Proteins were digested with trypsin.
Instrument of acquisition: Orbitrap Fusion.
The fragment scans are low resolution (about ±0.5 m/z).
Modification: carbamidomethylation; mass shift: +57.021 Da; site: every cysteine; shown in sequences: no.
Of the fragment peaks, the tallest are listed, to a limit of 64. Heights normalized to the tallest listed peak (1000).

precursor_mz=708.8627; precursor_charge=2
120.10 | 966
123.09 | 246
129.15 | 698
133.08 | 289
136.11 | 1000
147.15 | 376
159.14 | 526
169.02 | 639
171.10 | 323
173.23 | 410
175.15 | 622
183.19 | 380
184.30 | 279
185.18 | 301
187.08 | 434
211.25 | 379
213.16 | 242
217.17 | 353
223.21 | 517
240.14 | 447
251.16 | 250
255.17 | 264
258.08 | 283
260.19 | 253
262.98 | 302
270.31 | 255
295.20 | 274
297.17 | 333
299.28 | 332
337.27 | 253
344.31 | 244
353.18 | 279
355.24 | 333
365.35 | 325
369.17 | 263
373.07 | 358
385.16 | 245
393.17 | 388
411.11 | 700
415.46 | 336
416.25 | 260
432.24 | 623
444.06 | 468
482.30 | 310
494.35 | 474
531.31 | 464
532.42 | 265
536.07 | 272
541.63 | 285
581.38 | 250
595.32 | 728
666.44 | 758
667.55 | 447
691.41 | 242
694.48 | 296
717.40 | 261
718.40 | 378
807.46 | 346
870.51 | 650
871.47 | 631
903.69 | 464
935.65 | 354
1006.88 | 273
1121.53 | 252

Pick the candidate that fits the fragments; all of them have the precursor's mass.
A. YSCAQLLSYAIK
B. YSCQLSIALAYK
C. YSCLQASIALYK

Final answer: A, YSCAQLLSYAIK.

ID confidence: near certain, 99%
Assignments: y1-H2O+ 129.15; y1+ 147.15; a2+ 223.21; b2+ 251.16; y2+ 260.19; b3-H2O+ 393.17; b3+ 411.11; b4+ 482.30; y4+ 494.35; y5+ 581.38; y6+ 694.48; y7+ 807.46; y8+ 935.65